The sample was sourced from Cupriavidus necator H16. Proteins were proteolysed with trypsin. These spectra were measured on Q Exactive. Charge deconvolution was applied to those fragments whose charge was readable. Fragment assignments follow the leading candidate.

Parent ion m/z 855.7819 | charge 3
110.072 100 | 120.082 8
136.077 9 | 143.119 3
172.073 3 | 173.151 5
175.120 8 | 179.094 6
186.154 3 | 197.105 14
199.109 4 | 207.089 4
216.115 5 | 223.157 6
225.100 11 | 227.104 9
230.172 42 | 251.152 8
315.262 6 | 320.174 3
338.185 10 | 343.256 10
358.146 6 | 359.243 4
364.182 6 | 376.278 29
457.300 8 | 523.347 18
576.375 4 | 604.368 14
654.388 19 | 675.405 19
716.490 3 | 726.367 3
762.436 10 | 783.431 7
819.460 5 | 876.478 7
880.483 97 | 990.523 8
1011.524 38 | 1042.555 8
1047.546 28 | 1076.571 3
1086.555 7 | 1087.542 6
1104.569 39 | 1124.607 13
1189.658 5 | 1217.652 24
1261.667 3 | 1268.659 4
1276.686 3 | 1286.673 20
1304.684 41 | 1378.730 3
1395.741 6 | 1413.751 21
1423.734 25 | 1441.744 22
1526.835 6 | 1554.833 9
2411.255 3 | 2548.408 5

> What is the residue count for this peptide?
It has 20 residues.

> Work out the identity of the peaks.
110.07 [immonium H] | 120.08 [immonium F] | 172.07 [internal GN] | 197.11 [internal SH-CO] | 199.11 [internal PE-CO] | 207.09 [internal SH-H2O] | 223.16 [internal HL-CO] | 225.10 [internal SH] | 227.10 [internal PE] | 230.17 [intact tag] | 251.15 [internal HL] | 315.26 [a1] | 320.17 [internal ISH-H2O] | 338.19 [internal ISH] | 343.26 [b1] | 358.15 [internal MPE] | 376.28 [y1] | 457.30 [b2] | 523.35 [y2] | 576.38 [a3] | 604.37 [b3] | 654.39 [y3] | 675.41 [b4] | 762.44 [b5] | 783.43 [y4] | 819.46 [b6] | 876.48 [b7] | 880.48 [y5] | 990.52 [b8] | 1011.52 [y6] | 1047.55 [b9] | 1076.57 [a10] | 1086.56 [b10-H2O] | 1087.54 [b10-NH3] | 1104.57 [b10] | 1124.61 [y7] | 1189.66 [a11] | 1217.65 [b11] | 1261.67 [y8] | 1276.69 [a12] | 1286.67 [b12-H2O] | 1304.68 [b12] | 1413.75 [a13] | 1423.73 [b13-H2O] | 1441.74 [b13] | 1526.84 [a14] | 1554.83 [b14]

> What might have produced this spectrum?
[+229.1629]-LNFASGGNGGISHLMPEMFK[+229.1629], secure, 99%

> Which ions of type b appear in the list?
b1, b2, b3, b4, b5, b6, b7, b8, b9, b10, b11, b12, b13 and b14.